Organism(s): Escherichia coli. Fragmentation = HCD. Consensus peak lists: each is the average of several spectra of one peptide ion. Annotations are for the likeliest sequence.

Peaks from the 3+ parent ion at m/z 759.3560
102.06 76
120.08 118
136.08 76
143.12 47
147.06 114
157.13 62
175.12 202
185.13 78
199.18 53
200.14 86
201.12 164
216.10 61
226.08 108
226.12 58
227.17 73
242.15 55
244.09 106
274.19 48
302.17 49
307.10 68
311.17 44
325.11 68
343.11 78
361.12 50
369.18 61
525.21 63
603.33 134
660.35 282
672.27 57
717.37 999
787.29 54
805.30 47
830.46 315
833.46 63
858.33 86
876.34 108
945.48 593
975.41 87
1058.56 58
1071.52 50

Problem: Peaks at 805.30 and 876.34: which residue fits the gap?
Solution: The difference is 71.04, which corresponds to alanine (A), residue mass 71.04.

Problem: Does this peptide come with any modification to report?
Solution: Yes, it has propionamide on C3.

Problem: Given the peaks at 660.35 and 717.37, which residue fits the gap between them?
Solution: Delta = 57.02; match: glycine (G) (residue mass 57.02).

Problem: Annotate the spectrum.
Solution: 102.06 a1; 175.12 y1; 201.12 internal SL; 216.10 internal EN-CO; 226.08 internal EN-H2O; 244.09 internal EN; 274.19 y2; 302.17 y5^2; 343.11 b3-H2O; 361.12 b3; 603.33 y5; 660.35 y6; 672.27 b6-H2O; 717.37 y7; 787.29 b7-H2O; 805.30 b7; 830.46 y8; 858.33 b8-H2O; 876.34 b8; 945.48 y9; 975.41 b9; 1058.56 y10

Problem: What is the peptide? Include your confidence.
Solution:
#1 EGC[Propionamide]SLEDAVENIDIGGPTMVR | 0.99